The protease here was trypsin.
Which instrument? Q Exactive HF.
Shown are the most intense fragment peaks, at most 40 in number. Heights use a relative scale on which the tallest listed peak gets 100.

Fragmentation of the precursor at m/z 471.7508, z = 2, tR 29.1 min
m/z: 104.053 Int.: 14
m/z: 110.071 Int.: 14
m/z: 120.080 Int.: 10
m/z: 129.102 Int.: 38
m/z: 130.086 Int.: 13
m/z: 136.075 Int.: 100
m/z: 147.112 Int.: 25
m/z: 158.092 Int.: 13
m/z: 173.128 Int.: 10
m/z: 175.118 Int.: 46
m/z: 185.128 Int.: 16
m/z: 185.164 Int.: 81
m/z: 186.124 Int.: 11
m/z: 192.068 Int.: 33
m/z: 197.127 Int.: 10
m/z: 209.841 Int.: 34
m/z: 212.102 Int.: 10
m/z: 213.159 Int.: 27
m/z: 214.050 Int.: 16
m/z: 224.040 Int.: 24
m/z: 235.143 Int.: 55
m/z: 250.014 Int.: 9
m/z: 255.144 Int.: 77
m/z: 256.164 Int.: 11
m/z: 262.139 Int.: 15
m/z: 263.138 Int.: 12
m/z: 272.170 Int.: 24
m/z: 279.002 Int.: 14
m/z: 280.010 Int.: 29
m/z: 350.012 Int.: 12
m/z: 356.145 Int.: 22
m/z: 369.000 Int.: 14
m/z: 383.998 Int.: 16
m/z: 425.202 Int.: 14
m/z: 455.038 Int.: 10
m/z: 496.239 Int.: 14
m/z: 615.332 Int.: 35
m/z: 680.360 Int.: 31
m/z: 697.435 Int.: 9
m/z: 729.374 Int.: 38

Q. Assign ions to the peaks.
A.
129.102  y1-H2O+
130.086  y1-NH3+
136.075  Imm-Y
147.112  y1+
235.143  a2+
256.164  int. ALA
262.139  y2+
263.138  b2+
425.202  y3+
496.239  y4+
680.360  y6+

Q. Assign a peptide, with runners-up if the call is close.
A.
1. YVALAYDK (confidence 0.99)

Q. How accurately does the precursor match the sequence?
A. Taking 471.7502 as the calculated m/z, the error equals +1.3 ppm.

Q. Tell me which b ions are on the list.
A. b2.

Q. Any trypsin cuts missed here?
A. None present.